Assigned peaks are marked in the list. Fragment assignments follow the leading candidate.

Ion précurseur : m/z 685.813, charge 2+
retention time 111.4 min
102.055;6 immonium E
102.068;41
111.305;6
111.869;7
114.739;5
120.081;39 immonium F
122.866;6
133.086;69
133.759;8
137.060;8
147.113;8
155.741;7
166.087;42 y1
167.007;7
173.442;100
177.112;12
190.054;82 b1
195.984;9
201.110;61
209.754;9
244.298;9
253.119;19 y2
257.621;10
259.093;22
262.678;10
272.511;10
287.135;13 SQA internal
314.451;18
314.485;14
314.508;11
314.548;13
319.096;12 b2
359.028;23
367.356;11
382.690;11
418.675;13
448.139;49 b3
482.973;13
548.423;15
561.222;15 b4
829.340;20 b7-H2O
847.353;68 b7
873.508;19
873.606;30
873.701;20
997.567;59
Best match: (+42.01)-M(+15.99)EELSQALASSF
P(correct): 0.99
Molecular formula: C58H91N13O23S | Matched intensity: 34% | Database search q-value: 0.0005 | Protein's organism: Homo sapiens | Observed mass: 1369.611 Da | Residues the ladder does not order: S5-A7, L8-S10

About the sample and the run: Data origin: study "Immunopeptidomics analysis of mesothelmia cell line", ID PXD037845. The analysed material came from Homo sapiens. No protease was used to prepare these peptides. Measurements were performed with Orbitrap Fusion as the instrument.